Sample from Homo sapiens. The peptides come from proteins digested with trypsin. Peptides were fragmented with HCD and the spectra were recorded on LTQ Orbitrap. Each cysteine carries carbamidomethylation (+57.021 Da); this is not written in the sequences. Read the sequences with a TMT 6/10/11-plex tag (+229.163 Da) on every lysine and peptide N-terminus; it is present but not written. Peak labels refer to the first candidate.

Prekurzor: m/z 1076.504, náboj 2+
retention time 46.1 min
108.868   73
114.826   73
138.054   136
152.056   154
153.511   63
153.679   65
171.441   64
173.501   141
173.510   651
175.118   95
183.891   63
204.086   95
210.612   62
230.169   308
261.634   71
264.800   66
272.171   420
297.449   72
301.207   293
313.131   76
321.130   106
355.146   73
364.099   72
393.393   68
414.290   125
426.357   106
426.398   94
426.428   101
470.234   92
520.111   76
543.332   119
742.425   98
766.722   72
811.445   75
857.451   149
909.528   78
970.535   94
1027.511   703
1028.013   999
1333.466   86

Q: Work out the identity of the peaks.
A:
m/z 175.118: y1 +R
m/z 272.171: y2 +P
m/z 301.207: b1 +A
m/z 414.290: b2 +I
m/z 543.332: b3 +E
m/z 742.425: b5 +QA
m/z 857.451: b6 +D
m/z 970.535: b7 +L
m/z 470.234: y4-H3PO4
m/z 1027.511: p-H3PO4^2
m/z 230.169: whole tag
m/z 1028.013: p-H3PO4^2 M+1

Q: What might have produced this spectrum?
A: AIEQADLLQEEDES(ph)PR
Certainty: 99%

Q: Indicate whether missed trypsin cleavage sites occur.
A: Missed cleavages: none.

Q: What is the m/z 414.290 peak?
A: The signal at m/z 414.290 is annotated b2: the first 2 residues (AI), charge 1+.